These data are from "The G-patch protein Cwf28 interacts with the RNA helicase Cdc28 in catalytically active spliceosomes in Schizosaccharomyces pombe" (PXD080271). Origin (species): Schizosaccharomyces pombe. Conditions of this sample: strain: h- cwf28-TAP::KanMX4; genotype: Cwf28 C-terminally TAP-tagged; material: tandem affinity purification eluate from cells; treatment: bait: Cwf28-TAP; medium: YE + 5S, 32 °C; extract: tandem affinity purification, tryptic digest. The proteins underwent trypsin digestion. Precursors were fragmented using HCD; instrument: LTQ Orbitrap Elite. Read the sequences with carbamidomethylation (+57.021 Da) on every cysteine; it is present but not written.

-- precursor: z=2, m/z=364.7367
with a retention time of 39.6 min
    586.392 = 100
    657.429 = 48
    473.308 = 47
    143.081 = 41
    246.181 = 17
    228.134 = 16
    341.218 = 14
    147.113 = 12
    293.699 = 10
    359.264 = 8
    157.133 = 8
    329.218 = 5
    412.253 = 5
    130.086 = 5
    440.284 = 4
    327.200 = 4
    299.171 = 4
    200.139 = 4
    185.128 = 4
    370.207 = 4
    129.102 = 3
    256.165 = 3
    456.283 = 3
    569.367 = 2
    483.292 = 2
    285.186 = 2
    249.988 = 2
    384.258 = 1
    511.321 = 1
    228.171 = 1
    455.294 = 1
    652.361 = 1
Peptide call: AAINIVK
How sure: firm, 99%
Alternatives: n/a
Modifications: none
Precursor mass error: -0.5 ppm
Intensity explained: 98%
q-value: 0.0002
Protein match: Large ribosomal subunit protein eL32B (rpl3201, O42935)
Taxon: Schizosaccharomyces pombe
Peaks accounted for: 147.113 = y1, 246.181 = y2, 359.264 = y3, 473.308 = y4, 586.392 = y5, 293.699 = y5²⁺, 657.429 = y6, 329.218 = y6²⁺, 143.081 = b2, 256.165 = b3, 370.207 = b4, 483.292 = b5, 129.102 = y1-H2O, 130.086 = y1-NH3, 455.294 = y4-H2O, 456.283 = y4-NH3, 569.367 = y5-NH3, 285.186 = y5-NH3²⁺, 228.171 = a3, 157.133 = int. AI-CO, 185.128 = int. AI, 200.139 = int. IN-CO, 228.134 = int. IN, 299.171 = int. AIN, 327.200 = int. NIV, 341.218 = int. INI, 412.253 = int. AINI, 440.284 = int. INIV